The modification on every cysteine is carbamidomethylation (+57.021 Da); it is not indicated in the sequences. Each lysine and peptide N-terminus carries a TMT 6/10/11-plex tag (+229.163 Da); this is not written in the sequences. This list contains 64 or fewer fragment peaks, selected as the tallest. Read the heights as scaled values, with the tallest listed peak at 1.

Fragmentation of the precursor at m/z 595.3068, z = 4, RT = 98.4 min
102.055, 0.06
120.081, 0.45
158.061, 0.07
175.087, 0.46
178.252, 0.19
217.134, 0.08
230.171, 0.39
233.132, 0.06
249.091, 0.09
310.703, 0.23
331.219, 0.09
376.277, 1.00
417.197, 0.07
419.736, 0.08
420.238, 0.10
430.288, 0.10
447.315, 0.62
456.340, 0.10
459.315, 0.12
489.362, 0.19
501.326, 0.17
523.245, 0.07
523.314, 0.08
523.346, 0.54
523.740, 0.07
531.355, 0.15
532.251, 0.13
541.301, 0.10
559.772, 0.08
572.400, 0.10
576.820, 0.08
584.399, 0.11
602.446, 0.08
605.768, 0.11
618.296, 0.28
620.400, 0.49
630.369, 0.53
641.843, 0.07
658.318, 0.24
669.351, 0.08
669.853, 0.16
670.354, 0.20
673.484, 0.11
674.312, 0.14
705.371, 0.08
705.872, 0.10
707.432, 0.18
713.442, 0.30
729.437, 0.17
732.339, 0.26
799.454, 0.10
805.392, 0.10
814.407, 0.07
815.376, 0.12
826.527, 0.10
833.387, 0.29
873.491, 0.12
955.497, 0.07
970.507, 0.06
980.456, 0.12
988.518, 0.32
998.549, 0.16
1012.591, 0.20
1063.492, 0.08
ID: ESGDNTFTM(+15.99)IASTASPFK
ID confidence: fairly high, 90%
Elemental formula: C98[13C]8H166N22[15N]2O35S; Monoisotopic mass: 2377.1877 Da; Bond coverage: 8 of 17; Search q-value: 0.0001; From protein: Threonine synthase (Dhaf_3053, B8G015); Protein positions: 409-426; Species: Desulfitobacterium hafniense; Measured neutral mass: 2377.198 Da
Fragment ions:
102.055, 0.06 immonium E
120.081, 0.45 immonium F
158.061, 0.07 unassigned
175.087, 0.46 unassigned
178.252, 0.19 unassigned
217.134, 0.08 unassigned
230.171, 0.39 cleaved tag
233.132, 0.06 unassigned
249.091, 0.09 unassigned
310.703, 0.23 y3^2
331.219, 0.09 a1
376.277, 1.00 y1
417.197, 0.07 unassigned
419.736, 0.08 unassigned
420.238, 0.10 unassigned
430.288, 0.10 unassigned
447.315, 0.62 unassigned
456.340, 0.10 unassigned
459.315, 0.12 unassigned
489.362, 0.19 unassigned
501.326, 0.17 unassigned
523.245, 0.07 unassigned
523.314, 0.08 unassigned
523.346, 0.54 y2
523.740, 0.07 unassigned
531.355, 0.15 unassigned
532.251, 0.13 unassigned
541.301, 0.10 unassigned
559.772, 0.08 unassigned
572.400, 0.10 unassigned
576.820, 0.08 unassigned
584.399, 0.11 unassigned
602.446, 0.08 unassigned
605.768, 0.11 unassigned
618.296, 0.28 b4
620.400, 0.49 y3
630.369, 0.53 unassigned
641.843, 0.07 unassigned
658.318, 0.24 unassigned
669.351, 0.08 unassigned
669.853, 0.16 unassigned
670.354, 0.20 unassigned
673.484, 0.11 unassigned
674.312, 0.14 unassigned
705.371, 0.08 unassigned
705.872, 0.10 unassigned
707.432, 0.18 y4
713.442, 0.30 unassigned
729.437, 0.17 unassigned
732.339, 0.26 b5
799.454, 0.10 unassigned
805.392, 0.10 a6
814.407, 0.07 unassigned
815.376, 0.12 b6-H2O
826.527, 0.10 unassigned
833.387, 0.29 b6
873.491, 0.12 unassigned
955.497, 0.07 unassigned
970.507, 0.06 unassigned
980.456, 0.12 b7
988.518, 0.32 unassigned
998.549, 0.16 unassigned
1012.591, 0.20 unassigned
1063.492, 0.08 b8-H2O

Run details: Sample: Desulfitobacterium hafniense DCB-2. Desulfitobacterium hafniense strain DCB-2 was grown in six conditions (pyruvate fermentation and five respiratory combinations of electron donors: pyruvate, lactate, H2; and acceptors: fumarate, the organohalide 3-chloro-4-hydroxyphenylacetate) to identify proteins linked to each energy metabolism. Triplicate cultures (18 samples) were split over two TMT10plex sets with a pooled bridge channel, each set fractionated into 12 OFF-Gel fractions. Proteins were proteolysed with trypsin. Mass spectrometer: Orbitrap Fusion Lumos. Fragmentation method: HCD.